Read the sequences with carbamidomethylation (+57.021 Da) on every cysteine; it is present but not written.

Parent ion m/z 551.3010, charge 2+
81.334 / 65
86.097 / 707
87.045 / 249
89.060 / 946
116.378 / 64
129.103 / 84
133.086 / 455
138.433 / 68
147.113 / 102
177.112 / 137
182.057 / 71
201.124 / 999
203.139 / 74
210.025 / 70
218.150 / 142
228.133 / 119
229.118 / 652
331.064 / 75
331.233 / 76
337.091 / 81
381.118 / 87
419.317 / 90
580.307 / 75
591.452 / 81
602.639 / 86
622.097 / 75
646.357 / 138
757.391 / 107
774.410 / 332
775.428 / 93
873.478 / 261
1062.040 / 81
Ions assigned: 147.11 is y1 +K, 218.15 is y2 +A, 331.23 is y3 +L, 646.36 is y5 +EW, 774.41 is y6 +Q, 873.48 is y7 +V, 229.12 is b2 +N(deam)L, 129.10 is y1-18, 757.39 is y6-17, 201.12 is a2, 228.13 is int. VQ, 86.10 is imm(L/I)
Sequences that fit:
1) N(deam)LVQEWLAK: 0.99
Mass error: +0.8 ppm | Share of listed intensity explained: 55% | Precursor neutral mass: 1100.587 Da | Residues the ladder does not order: N1-L2, E5-W6

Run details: organism=Homo sapiens. The sample: strain: OVCAR433; material: exosomes from cell culture; health: epithelial ovarian cancer; method: Q Exactive LC-MS/MS. The protein sample was treated with trypsin for digestion. Which fragmentation method? HCD.